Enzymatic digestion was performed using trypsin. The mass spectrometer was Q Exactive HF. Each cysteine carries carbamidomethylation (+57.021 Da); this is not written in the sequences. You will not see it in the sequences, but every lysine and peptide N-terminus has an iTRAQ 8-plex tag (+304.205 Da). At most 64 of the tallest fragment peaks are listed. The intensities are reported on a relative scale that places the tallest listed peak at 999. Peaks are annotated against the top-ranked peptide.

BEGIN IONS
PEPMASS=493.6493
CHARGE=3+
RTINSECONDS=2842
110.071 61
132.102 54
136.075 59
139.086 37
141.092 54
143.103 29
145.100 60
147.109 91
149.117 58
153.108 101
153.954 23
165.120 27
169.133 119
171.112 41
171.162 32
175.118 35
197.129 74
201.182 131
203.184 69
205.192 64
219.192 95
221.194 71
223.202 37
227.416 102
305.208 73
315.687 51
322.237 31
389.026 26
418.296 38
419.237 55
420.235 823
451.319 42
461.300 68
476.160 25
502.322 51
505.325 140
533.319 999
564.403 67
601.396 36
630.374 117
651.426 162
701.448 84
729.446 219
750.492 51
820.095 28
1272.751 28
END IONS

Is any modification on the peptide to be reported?
No reportable modification.

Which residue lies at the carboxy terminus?
L/I (leucine or isoleucine).

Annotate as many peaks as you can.
132.10: y1 +L
564.40: y2 +K
651.43: y3 +S
750.49: y4 +V
420.24: b1 +D
533.32: b2 +L
630.37: b3 +P
729.45: b4 +V
505.33: a2
701.45: a4
169.13: int. PV-CO
197.13: int. PV
305.21: intact tag

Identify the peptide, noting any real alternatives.
1) DLPVVSKL (prob. 99%)